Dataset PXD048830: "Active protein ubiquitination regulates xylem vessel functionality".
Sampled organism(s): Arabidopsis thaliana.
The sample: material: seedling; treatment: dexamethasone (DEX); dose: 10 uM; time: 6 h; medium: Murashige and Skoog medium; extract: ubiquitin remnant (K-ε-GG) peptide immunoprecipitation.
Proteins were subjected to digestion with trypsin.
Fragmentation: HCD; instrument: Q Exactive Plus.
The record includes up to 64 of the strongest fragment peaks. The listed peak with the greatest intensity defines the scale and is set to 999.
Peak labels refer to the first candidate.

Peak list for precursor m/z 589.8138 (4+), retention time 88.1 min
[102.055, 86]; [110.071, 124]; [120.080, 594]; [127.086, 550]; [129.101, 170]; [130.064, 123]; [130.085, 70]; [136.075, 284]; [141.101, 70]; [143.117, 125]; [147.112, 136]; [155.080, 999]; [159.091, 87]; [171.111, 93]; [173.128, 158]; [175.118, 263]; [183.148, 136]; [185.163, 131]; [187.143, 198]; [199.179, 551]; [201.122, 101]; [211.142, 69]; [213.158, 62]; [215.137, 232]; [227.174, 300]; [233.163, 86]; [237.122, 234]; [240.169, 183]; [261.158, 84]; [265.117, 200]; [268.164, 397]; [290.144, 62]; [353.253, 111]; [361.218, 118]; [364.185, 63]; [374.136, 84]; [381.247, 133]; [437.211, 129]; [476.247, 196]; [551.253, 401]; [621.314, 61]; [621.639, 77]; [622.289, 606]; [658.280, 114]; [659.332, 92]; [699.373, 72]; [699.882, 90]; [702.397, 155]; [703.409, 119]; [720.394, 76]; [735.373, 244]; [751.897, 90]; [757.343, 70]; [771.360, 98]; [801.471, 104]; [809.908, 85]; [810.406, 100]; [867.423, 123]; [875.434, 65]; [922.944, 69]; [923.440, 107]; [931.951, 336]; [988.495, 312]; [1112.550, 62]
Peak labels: 175.118 [y1 +R] | 290.144 [y2 +D] | 437.211 [y3 +F] | 551.253 [y4 +N] | 622.289 [y5 +A] | 735.373 [y6 +L] | 809.908 [y12^2+] | 867.423 [y13^2+ +D] | 931.951 [y14^2+ +E] | 621.639 [y14^3+] | 988.495 [y15^2+ +L] | 659.332 [y15^3+] | 155.080 [b2 +GP] | 268.164 [b3 +I] | 381.247 [b4 +L] | 922.944 [y14-H2O^2+] | 923.440 [y14-NH3^2+] | 720.394 [b7-H2O] | 127.086 [a2] | 240.169 [a3] | 353.253 [a4] | 183.148 [PI-CO internal] | 185.163 [LV-CO internal] | 199.179 [IL-CO internal] | 211.142 [PI internal] | 213.158 [LV internal] | 227.174 [IL internal] | 102.055 [immonium E] | 110.071 [immonium H] | 120.080 [immonium F] | 136.075 [immonium Y] | 810.406 [y12^2+ isotope]
Peptide call: GPILLEDYHLVEK(gg)LANFDR
How sure: 0.99
Other possibilities: none
PTMs: a diglycine remnant of ubiquitin on K13
Monoisotopic mass: 2355.2223 Da
Share of listed intensity explained: 68%
Measured neutral mass: 2355.226 Da
Residues whose order the peaks leave open: G1-P2, Y8-K13